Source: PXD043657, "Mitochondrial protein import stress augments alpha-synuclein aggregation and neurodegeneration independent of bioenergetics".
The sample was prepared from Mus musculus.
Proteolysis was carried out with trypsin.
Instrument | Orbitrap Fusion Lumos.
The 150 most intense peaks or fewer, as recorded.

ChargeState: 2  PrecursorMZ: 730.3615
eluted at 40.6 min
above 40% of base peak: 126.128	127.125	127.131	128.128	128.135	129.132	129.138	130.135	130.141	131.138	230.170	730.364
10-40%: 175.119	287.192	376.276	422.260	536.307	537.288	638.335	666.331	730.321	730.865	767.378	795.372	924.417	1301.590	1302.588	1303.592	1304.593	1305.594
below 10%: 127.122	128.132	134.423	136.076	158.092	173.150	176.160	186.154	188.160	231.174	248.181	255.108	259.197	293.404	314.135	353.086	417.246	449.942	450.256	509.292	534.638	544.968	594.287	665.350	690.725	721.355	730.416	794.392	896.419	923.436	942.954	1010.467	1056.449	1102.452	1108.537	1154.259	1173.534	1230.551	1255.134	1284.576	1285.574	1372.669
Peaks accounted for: tag reporter 126.13; tag reporter 127.12; tag reporter 127.13; tag reporter 127.13; tag reporter 128.13; tag reporter 128.13; tag reporter 128.14; tag reporter 129.13; tag reporter 129.14; tag reporter 130.14; tag reporter 130.14; tag reporter 131.14; Y immonium 136.08; whole tag 230.17; whole tag M+1 231.17; a1 259.20; b1 287.19; y1 376.28; a2 422.26; b2 450.26; a3 509.29; y2 536.31; b3 537.29; a4 638.34; y3 665.35; b4 666.33; parent-H2O^2+ 721.36; parent^2+ 730.36; parent^2+ M+1 730.87; a5 767.38; y4 794.39; b5 795.37; a6 896.42; y5 923.44; b6 924.42; y6 1010.47; y7 1173.53
Best match: (tmt)-GYSEEEC(cam)K(tmt) 99%
Monoisotopic mass: 1458.7066 Da; Precursor error: +1.2 ppm; Explained intensity: 80%; Bond coverage: 7 of 7; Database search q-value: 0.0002; Taxon: Mus musculus; Residues whose order the peaks leave open: none